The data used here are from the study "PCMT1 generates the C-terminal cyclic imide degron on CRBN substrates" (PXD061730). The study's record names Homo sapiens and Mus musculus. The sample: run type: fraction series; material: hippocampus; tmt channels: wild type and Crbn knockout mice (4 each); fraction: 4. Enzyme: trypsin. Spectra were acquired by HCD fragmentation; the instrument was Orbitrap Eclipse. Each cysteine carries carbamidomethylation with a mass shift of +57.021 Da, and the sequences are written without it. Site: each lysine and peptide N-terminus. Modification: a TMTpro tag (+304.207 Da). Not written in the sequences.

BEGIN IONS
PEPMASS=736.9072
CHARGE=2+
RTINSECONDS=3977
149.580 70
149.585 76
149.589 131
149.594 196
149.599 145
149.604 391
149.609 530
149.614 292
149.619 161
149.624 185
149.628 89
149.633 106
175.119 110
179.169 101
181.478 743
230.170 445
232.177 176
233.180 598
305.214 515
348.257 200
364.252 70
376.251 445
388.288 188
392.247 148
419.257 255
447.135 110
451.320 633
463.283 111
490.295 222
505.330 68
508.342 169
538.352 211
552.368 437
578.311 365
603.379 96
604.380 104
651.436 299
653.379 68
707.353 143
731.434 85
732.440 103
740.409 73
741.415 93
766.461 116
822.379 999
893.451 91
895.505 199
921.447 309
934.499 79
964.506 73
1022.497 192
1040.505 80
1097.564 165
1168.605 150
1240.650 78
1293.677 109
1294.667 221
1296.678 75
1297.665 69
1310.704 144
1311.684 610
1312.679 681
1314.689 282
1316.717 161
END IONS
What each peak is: 305.214 tag ion | 348.257 a1 | 376.251 b1 | 447.135 SN(deam)ED internal | 451.320 y1 | 463.283 b2 | 552.368 y2 | 578.311 b3 | 651.436 y3 | 707.353 b4 | 766.461 y4 | 822.379 b5 | 893.451 a6 | 895.505 y5 | 921.447 b6 | 1022.497 b7 | 1097.564 y7
Proposed peptide: ASN(deam)EDVTK
Match probability: 0.99
Alternative assignments: n/a
PTMs: deamidation on N3; Formula: C50[13C]14H107N11[15N]4O23; Mass error: -1.1 ppm; Matched intensity: 36%; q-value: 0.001